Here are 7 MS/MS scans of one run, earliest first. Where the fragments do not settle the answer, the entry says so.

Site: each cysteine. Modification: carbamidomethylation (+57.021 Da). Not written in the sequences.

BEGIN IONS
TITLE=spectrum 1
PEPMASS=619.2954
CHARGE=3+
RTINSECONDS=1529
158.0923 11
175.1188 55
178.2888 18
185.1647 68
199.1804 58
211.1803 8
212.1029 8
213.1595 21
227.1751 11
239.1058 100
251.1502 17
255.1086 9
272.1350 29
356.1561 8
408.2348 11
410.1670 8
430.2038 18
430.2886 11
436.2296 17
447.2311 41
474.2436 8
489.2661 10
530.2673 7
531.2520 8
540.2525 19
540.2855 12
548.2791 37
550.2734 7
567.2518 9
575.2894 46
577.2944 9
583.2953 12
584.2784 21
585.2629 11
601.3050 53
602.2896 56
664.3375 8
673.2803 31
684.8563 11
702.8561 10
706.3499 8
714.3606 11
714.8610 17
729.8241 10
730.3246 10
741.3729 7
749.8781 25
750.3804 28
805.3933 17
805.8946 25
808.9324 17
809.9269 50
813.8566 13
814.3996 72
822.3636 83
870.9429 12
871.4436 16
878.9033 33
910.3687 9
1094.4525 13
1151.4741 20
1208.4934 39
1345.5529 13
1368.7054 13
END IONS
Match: unknown

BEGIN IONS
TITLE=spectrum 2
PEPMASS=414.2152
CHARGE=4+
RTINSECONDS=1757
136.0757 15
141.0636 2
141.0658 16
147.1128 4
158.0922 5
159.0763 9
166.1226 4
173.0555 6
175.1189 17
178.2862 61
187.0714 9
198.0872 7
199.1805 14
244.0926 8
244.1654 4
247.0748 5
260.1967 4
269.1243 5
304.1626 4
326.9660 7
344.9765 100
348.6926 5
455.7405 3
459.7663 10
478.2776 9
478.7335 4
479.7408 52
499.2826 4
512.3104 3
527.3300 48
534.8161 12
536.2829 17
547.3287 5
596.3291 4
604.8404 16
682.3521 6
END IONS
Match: unknown

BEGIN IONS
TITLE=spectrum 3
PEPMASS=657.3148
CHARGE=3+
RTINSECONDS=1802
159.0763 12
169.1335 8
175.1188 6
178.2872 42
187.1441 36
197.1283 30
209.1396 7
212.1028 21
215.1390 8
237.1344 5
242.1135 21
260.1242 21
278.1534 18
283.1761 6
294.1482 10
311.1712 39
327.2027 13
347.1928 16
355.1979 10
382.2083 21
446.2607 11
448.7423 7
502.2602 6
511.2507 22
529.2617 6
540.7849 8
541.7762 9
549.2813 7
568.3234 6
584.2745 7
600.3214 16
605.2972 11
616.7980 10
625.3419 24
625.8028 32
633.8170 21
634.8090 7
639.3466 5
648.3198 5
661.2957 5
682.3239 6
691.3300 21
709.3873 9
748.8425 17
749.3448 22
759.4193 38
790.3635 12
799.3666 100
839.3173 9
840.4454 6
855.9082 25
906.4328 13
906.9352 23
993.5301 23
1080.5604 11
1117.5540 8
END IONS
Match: GTTESINM[Oxidation]VAQCYARPR, probability 60%
Fragment matches:
855.9082  y14^2
906.9352  y15^2 iso1
511.2507  y8^2
691.3300  y11^2
242.1135  b3-18
260.1242  b3
906.4328  y15^2
159.0763  b2
175.1188  y1

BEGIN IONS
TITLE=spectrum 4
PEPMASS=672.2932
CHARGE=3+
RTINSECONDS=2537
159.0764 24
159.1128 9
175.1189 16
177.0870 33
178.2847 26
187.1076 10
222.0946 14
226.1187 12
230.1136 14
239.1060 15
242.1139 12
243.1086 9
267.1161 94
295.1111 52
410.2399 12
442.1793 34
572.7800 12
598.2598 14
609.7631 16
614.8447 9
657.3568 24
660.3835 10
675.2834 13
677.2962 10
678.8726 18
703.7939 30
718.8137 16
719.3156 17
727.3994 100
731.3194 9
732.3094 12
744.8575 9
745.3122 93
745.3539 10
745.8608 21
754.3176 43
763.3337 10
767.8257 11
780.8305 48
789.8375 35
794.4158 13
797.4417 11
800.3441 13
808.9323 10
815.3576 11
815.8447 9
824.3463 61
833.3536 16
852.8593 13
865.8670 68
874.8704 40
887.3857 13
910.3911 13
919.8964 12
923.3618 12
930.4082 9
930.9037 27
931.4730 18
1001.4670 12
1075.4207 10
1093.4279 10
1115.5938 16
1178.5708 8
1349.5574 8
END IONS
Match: no reliable match

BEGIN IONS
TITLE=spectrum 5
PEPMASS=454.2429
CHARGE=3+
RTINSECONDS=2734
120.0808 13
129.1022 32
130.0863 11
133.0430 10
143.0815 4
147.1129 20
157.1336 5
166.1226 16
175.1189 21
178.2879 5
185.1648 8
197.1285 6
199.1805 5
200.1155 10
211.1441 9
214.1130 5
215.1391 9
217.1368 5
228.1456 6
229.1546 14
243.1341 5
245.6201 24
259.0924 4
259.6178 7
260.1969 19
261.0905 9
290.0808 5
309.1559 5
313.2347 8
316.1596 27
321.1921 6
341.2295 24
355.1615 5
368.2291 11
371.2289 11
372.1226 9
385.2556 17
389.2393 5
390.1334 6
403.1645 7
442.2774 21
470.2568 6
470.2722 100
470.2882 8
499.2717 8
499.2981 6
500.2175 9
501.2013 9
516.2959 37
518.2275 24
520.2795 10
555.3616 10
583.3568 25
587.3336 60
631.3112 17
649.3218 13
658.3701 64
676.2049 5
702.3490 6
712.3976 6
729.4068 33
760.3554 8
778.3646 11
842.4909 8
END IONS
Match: no peptide assigned

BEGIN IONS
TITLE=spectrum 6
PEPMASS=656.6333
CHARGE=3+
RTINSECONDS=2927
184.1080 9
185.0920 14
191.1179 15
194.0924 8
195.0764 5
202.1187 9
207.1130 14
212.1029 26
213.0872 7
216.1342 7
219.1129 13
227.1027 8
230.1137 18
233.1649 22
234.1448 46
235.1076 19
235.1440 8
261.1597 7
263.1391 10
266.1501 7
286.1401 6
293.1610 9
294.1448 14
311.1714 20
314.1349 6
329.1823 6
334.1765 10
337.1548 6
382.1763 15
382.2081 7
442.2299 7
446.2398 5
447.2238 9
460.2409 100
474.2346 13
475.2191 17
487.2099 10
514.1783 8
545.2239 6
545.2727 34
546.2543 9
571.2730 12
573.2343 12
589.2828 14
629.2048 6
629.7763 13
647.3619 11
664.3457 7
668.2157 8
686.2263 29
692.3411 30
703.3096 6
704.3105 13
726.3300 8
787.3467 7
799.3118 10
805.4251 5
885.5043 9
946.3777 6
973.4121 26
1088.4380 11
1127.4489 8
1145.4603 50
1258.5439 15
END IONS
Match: unknown

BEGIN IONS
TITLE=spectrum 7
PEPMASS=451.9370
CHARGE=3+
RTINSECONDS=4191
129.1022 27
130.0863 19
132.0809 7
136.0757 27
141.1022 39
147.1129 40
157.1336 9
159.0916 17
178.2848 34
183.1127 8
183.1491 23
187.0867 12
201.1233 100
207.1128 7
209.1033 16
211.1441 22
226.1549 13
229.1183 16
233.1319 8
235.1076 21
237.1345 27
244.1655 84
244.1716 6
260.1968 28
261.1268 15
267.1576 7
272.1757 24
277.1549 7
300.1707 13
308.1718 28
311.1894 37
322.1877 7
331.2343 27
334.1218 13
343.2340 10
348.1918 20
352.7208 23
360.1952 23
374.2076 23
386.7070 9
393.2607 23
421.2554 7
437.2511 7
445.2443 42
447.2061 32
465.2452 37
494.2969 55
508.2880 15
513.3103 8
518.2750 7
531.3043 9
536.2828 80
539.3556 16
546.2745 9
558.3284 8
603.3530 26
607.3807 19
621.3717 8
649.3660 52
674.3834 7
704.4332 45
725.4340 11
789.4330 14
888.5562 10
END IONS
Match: no reliable match

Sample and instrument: The origin of the sample is Escherichia coli. Recorded for this sample: run type: fraction series; strain: K12; material: affinity pull-down eluate from cell lysate; genotype: SPA-tagged nusG; treatment: anti-FLAG pull-down, bait NusG; extract: sulfo-SDA crosslinked tryptic peptides, peptide size exclusion fraction; fraction: SEC fraction 10. Protease: trypsin. Data acquired on Orbitrap Fusion Lumos.